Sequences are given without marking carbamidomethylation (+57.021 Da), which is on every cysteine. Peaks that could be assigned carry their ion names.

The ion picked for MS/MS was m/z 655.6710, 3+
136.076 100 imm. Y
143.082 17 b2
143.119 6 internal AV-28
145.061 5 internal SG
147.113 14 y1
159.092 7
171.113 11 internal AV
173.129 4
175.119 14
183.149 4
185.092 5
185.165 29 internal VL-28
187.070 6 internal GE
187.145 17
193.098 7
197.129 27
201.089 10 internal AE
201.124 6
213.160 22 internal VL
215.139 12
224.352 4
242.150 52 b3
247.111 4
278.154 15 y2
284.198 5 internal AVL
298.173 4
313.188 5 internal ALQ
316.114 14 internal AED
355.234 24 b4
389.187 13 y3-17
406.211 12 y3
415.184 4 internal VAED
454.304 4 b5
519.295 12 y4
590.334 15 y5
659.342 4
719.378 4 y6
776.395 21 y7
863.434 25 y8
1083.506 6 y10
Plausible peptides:
1) AAVLVAEDLGYSGEALQMK (prob. 99%)
Molecular formula: C86H141N21O29S
Monoisotopic mass: 1963.9925 Da
Error: -0.7 ppm
Matched intensity: 79%
Backbone bonds with an ion: 13 of 18
From protein: Glucose-methanol-choline oxidoreductase N-terminal domain-containing protein (SMACR_06860, A0A8S8Z9Q7)
Residues: 632-650
Protein's organism: Sordaria macrospora
Neutral mass: 1963.991 Da
Stretches of unproven order: A6-L9, G10-Y11

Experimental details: The sample material stems from Sordaria macrospora. Recorded for this sample: material: mycelium, biotin affinity-enriched proteins; medium: Biomalt maize medium. Peptides were generated by digestion with trypsin. For these measurements the instrument was Q Exactive HF. The software merged each recognised isotope cluster into one peak at charge 1.